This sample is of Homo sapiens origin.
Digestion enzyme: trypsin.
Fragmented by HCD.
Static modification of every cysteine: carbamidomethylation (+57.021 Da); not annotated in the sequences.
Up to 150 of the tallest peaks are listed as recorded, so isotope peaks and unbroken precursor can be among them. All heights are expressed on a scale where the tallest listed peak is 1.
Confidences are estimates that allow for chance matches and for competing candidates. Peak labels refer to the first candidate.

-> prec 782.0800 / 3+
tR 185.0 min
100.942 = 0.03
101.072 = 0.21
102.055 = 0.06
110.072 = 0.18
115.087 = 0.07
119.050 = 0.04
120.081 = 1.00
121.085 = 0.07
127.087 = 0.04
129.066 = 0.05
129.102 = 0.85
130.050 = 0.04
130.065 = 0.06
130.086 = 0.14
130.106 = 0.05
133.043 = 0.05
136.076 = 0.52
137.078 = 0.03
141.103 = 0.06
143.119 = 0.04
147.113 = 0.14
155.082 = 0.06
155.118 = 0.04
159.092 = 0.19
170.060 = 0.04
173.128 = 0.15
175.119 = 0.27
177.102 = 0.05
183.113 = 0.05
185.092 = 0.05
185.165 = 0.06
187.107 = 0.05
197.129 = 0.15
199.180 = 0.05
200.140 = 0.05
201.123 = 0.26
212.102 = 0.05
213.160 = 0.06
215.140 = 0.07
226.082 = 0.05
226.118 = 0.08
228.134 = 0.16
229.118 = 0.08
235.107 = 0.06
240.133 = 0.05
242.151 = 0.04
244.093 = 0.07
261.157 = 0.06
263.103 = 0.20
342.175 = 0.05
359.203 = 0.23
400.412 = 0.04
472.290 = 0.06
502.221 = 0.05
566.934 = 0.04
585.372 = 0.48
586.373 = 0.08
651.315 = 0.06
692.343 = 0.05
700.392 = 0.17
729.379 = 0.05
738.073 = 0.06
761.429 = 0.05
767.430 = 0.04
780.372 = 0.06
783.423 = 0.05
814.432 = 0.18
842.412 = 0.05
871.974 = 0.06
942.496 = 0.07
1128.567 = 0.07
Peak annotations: 175.119 is y1 | 359.203 is y3 | 472.290 is y4 | 585.372 is y5 | 700.392 is y6 | 814.432 is y7 | 942.496 is y8 | 1128.567 is y9 | 263.103 is b2 | 342.175 is y3-NH3 | 228.134 is y4-NH3²⁺ | 235.107 is a2 | 101.072 is imm. Q | 102.055 is imm. E | 120.081 is imm. F | 159.092 is imm. W | 121.085 is imm. F iso1 | 586.373 is y5 iso1
Interpretation: FDVQLKDLEKWQNN[+0.9840]LLPSR
Estimated confidence: 0.98
Other contenders: none in contention
PTMs: deamidation on N14
Elemental formula: C106H166N28O32
Theoretical neutral mass: 2343.2223 Da
Precursor error: -1.8 ppm
Cleavages seen: 9 of 18
Source protein: Small ribosomal subunit protein uS8 (RPS15A, P62244)
Location: 79-97
Neutral mass: 2343.218 Da
Order not fixed by the main ion series: F1-D2, V3-K10, P17-S18